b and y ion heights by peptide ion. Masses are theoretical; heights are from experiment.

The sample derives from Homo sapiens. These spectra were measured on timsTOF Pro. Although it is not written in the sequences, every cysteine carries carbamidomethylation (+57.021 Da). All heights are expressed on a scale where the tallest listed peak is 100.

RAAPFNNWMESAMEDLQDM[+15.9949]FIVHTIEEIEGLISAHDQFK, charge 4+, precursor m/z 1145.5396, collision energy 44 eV
[299.183]=34 b3
[386.198]=47 b7^2+
[422.240]=67 y3
[537.267]=78 y4
[544.758]=100 b9^2+
[558.296]=81 y10^2+
[609.280]=64 b10^2+
[652.796]=97 b11^2+
[657.347]=25 b6
[674.326]=20 y5
[679.359]=57 y12^2+
[688.314]=64 b12^2+
[745.363]=42 y6
[771.390]=58 b7
[832.395]=41 y7
[875.869]=54 b15^2+
[932.411]=48 b16^2+
[945.479]=47 y8
[957.469]=15 b8
[996.441]=39 b17^2+
[1058.563]=46 y9
[1088.509]=30 b9
[1115.584]=31 y10
[1217.552]=5 b10
[1237.125]=33 y21^2+
[1244.627]=71 y11
[1375.612]=39 b23^2+
[1547.199]=64 b26^2+
[1602.765]=18 y27^2+

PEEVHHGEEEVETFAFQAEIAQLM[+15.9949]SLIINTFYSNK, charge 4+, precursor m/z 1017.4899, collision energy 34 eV
[261.156]=33 y2
[348.188]=100 y3
[493.751]=41 y8^2+
[511.251]=52 y4
[522.723]=57 b9^2+
[550.293]=25 y9^2+
[587.244]=47 b10^2+
[592.273]=36 b5
[606.835]=61 y10^2+
[636.778]=30 b11^2+
[650.351]=79 y11^2+
[658.320]=46 y5
[701.299]=48 b12^2+
[723.869]=60 y12^2+
[729.331]=30 b6
[751.823]=51 b13^2+
[759.367]=82 y6
[780.411]=51 y13^2+
[825.358]=42 b14^2+
[844.440]=46 y14^2+
[860.876]=45 b15^2+
[873.410]=93 y7
[879.958]=26 y15^2+
[934.410]=17 b16^2+
[986.494]=30 y8
[998.440]=73 b17^2+
[1001.022]=23 y17^2+
[1033.958]=40 b18^2+
[1036.540]=28 y18^2+
[1098.479]=18 b19^2+
[1099.578]=46 y9
[1100.570]=56 y19^2+
[1190.540]=50 b21^2+
[1212.662]=9 y10
[1254.569]=19 b22^2+
[1272.549]=27 b11
[1299.694]=37 y11
[1428.145]=51 b25^2+
[1446.730]=17 y12
[1447.736]=17 y25^2+

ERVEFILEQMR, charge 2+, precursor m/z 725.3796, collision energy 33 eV
[286.151]=49 b2
[385.219]=69 b3
[434.218]=52 y3
[514.262]=62 b4
[563.261]=88 y4
[661.330]=37 b5
[676.345]=73 y5
[774.414]=75 b6
[789.429]=100 y6
[887.499]=65 b7
[936.497]=60 y7
[1016.541]=18 b8
[1065.540]=47 y8
[1164.608]=35 y9

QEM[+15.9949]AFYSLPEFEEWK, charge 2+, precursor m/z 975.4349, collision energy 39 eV
[405.144]=99 b3
[462.235]=86 y3
[476.181]=60 b4
[591.277]=64 y4
[623.249]=57 b5
[738.346]=22 y5
[786.313]=100 b6
[964.441]=82 y7
[986.429]=62 b8
[1077.525]=10 y8
[1164.557]=96 y9